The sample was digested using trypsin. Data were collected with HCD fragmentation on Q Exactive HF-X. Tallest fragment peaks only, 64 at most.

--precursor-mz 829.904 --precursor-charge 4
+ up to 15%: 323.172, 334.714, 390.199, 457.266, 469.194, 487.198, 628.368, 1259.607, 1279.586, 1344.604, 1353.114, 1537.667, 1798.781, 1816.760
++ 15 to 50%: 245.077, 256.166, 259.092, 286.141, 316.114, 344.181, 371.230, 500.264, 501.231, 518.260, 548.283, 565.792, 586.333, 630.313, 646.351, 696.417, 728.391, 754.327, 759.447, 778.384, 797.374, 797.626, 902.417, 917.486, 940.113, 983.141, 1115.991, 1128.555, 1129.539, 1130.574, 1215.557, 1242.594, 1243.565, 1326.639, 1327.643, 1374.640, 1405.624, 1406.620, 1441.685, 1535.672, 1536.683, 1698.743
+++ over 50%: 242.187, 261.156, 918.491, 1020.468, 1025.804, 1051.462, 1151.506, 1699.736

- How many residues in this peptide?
  It contains 27 residues.

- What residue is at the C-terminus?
  The residue is lysine (K).

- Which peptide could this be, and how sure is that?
    LKEEIDLLNRDLDDMEDENEQLKQENK (confidence 99%)

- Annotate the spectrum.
  242.19 -> b(2), 261.16 -> y(2), 371.23 -> b(3), 390.20 -> y(3), 500.26 -> b(4), 501.23 -> y(4)-NH3, 518.26 -> y(4), 565.79 -> y(9)++, 630.31 -> y(10)++, 646.35 -> y(5), 728.39 -> b(6), 759.45 -> y(6), 1020.47 -> b(17)-H2O++, 1025.80 -> y(25)+++, 1115.99 -> y(18)-H2O++, 1130.57 -> y(9), 1215.56 -> b(20)++, 1242.59 -> y(10)-NH3, 1259.61 -> y(10), 1279.59 -> b(21)++, 1374.64 -> y(11)